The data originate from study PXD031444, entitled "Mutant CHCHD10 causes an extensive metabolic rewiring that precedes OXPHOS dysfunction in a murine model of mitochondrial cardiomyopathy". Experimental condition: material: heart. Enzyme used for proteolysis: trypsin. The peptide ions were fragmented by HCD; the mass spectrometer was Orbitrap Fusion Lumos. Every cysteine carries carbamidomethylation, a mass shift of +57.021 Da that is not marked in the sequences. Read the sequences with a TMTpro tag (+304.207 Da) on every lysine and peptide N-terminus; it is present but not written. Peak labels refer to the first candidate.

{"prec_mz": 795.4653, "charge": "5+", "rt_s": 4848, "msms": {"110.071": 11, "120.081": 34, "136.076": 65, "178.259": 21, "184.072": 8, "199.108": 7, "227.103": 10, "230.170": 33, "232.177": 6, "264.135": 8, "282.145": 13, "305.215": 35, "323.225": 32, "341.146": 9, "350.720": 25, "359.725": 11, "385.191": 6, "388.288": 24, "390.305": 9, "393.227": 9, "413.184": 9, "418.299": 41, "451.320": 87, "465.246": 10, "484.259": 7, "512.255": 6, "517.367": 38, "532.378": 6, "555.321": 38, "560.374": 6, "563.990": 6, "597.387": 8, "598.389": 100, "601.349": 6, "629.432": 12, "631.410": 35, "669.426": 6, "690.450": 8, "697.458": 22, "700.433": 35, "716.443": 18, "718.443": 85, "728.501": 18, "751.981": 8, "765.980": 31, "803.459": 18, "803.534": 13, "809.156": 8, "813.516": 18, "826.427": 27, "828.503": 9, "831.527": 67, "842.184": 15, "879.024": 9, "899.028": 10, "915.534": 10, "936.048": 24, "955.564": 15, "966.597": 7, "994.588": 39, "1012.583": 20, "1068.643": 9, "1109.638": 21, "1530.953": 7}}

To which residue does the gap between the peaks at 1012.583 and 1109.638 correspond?
That is a gap of 97.055, so it matches proline (P) (residue mass 97.053).

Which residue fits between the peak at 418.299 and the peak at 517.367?
Subtraction gives 99.068, which matches the residue mass of valine (V) (99.068).

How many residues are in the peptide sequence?
Number of residues: 25.

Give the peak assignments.
y2 598.389, y1 451.320, b4 718.443, b5 831.527, immonium Y 136.076, b1 418.299, b6 994.588, b2 517.367, y7^2+ 555.321, tag ion 305.215, b4-H2O 700.433, b3 631.410, immonium F 120.081, y3 697.458, y7 1109.638, y6 1012.583, b5-H2O 813.516, internal PVKV 728.501, internal PEGSK 803.459, b18^3+ 955.564, b15^3+ 842.184, a5 803.534, internal PPS 282.145, internal KPV 629.432, internal PE 227.103, y5 915.534, b11^2+ 899.028, a1 390.305, y4 828.503, internal PEN 341.146, internal PPSM 413.184, internal PPS-H2O 264.135, b14^3+ 809.156, a4 690.450, internal PE-CO 199.108, a6 966.597, internal VK 532.378, internal PPSMV 512.255

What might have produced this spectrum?
LVNSLYPEGSKPVKVPENPPSMVFK (high)